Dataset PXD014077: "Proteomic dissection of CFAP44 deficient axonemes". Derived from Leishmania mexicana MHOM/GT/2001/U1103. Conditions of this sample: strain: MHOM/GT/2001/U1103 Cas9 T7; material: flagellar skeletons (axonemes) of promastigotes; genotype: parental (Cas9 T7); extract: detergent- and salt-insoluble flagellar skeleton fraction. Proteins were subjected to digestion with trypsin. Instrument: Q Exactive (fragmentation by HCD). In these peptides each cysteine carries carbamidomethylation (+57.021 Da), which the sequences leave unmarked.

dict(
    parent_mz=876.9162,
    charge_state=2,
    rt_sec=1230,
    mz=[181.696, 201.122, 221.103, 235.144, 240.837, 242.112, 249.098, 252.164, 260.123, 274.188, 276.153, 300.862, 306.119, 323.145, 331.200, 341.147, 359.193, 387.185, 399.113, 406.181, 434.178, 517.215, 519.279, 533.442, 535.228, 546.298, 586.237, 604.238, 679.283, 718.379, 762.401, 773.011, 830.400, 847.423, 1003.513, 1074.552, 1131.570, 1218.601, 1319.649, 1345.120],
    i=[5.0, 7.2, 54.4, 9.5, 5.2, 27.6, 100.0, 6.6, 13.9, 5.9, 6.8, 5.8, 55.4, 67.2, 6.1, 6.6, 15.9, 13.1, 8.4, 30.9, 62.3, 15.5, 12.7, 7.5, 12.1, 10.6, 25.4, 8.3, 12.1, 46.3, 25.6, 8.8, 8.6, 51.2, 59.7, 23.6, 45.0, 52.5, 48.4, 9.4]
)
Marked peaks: 249.10 -> b2; 323.15 -> internal HGQ; 434.18 -> b4; 1003.51 -> y10; 306.12 -> b3; 221.10 -> a2; 1218.60 -> y13; 847.42 -> y8; 1319.65 -> y14; 718.38 -> y7; 1131.57 -> y12; 406.18 -> a4; 242.11 -> internal TSA-H2O; 1074.55 -> y11; 517.22 -> b5-H2O; 260.12 -> internal TSA; 387.19 -> internal VEGT; 535.23 -> b5; 679.28 -> b7; 830.40 -> y8-NH3; 604.24 -> b6-H2O; 274.19 -> y2
Match: [Gln->pyro-Glu]-QHGQTSGAGVEGTSAQVR
Confidence in the match: 99%
Mods: cyclisation to pyroglutamate on the N-terminus; Theoretical neutral mass: 1751.8187 Da; Mass error: -0.5 ppm; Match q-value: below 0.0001; Organism: Leishmania mexicana; Measured neutral mass: 1751.818 Da